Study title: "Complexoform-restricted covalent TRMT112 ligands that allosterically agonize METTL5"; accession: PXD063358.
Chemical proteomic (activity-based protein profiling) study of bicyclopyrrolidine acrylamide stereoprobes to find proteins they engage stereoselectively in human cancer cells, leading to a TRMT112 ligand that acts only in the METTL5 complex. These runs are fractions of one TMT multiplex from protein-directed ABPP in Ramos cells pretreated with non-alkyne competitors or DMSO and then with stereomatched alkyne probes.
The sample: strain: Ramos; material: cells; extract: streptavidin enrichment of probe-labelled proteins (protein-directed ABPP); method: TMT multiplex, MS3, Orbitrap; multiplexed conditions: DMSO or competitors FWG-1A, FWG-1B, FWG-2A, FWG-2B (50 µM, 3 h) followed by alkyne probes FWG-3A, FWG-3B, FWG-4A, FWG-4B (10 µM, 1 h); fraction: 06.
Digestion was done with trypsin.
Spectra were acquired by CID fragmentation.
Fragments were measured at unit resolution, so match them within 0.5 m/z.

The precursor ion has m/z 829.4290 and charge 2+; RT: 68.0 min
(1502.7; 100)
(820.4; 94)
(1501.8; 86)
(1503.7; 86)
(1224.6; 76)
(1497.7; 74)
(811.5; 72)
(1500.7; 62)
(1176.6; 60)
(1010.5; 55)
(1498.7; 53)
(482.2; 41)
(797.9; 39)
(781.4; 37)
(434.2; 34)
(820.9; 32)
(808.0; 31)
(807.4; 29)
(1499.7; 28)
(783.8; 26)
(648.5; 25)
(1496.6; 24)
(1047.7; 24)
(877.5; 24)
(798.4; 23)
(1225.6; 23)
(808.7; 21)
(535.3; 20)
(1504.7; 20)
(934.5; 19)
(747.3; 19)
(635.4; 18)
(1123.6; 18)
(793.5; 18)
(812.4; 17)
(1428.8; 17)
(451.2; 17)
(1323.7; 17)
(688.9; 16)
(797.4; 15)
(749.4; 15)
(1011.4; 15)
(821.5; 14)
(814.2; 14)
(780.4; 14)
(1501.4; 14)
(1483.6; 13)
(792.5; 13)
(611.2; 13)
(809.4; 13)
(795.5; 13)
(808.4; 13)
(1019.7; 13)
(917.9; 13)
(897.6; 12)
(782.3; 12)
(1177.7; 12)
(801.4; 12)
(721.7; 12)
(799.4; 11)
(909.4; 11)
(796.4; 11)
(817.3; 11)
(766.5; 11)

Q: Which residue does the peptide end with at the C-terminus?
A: Arginine, i.e. R.

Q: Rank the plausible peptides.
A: (+304.21)-ETLTQGLEFC(+57.02)R, 99%

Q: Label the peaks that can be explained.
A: 482.2: y3 | 611.2: y4 | 781.4: y6 | 909.4: y7 | 1010.5: y8 | 1123.6: y9 | 1224.6: y10 | 434.2: b1 | 535.3: b2 | 648.5: b3 | 749.4: b4 | 877.5: b5 | 934.5: b6 | 1047.7: b7 | 1176.6: b8 | 1323.7: b9 | 1483.6: b10 | 1019.7: a7 | 820.4: p-H2O^2 | 782.3: y6 isotope | 1011.4: y8 isotope | 1177.7: b8 isotope | 1225.6: y10 isotope

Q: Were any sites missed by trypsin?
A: Zero missed sites.